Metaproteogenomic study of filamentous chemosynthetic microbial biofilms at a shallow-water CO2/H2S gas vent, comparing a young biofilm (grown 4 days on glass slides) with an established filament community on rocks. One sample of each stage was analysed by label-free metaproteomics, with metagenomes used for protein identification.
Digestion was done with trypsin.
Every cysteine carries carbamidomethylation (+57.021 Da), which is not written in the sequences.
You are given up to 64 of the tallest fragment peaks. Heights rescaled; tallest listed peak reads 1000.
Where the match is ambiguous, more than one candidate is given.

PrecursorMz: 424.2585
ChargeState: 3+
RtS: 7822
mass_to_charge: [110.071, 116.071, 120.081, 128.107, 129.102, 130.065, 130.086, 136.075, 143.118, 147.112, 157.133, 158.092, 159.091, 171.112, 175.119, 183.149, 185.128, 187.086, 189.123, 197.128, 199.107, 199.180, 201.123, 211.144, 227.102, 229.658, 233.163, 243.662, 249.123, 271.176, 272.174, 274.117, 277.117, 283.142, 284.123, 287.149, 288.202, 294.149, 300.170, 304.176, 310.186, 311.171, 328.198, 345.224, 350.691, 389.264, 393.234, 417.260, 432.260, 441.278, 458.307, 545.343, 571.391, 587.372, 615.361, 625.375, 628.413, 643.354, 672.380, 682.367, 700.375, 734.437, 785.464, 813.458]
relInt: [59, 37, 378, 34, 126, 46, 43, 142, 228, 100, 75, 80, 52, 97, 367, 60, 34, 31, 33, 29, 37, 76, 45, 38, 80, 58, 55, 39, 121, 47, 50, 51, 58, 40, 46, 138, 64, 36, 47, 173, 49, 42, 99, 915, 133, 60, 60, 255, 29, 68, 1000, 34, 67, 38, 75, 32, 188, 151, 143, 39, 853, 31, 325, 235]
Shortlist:
  FRIPEGIIGIR (confidence 0.99)
Modified residues: none; Molecular formula: C59H99N17O14; Precursor mass error: -1.6 ppm; Cleavages seen: 8 of 10; Order not fixed by the main ion series: F1-R2, P4-E5
Peak labels:
m/z 120.08: imm F
m/z 143.12: GI-28 internal
m/z 158.09: y1-17
m/z 171.11: GI internal
m/z 175.12: y1
m/z 183.15: IP-28 internal
m/z 199.11: PE-28 internal
m/z 211.14: IP internal
m/z 227.10: PE internal
m/z 229.66: y4(2+)
m/z 271.18: y2-17
m/z 284.12: PEG internal
m/z 287.15: b2-17
m/z 288.20: y2
m/z 304.18: b2
m/z 328.20: y3-17
m/z 345.22: y3
m/z 350.69: b6(2+)
m/z 389.26: a3
m/z 417.26: b3
m/z 441.28: y4-17
m/z 458.31: y4
m/z 571.39: y5
m/z 615.36: a5
m/z 628.41: y6
m/z 643.35: b5
m/z 672.38: a6
m/z 682.37: b6-18
m/z 700.38: b6
m/z 785.46: a7
m/z 813.46: b7